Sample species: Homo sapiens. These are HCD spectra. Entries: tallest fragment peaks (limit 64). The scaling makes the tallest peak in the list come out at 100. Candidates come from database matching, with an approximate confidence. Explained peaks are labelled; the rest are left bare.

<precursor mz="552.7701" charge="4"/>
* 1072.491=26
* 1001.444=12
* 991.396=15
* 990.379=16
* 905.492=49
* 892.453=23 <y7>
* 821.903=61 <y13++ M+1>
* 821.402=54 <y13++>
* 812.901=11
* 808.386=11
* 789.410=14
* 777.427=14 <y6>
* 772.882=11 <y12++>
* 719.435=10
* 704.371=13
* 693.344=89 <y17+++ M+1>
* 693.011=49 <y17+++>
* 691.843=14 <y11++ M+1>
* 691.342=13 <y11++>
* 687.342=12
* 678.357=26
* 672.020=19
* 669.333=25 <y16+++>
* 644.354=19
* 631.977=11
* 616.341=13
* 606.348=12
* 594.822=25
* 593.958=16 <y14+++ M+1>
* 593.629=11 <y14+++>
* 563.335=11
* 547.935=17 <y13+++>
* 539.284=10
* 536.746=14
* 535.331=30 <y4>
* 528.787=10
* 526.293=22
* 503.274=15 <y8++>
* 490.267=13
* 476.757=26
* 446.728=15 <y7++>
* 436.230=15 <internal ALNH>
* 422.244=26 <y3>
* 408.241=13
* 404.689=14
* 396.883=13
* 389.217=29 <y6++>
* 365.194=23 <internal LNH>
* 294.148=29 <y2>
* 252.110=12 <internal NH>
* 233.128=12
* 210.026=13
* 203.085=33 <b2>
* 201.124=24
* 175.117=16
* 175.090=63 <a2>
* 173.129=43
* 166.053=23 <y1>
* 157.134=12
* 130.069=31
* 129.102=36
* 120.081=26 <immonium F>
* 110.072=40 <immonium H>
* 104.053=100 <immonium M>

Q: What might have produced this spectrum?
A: MALNHPYFNDLDNQIKKM(ox)
Assignment confidence: confident, 99%

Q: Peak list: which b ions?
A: b2.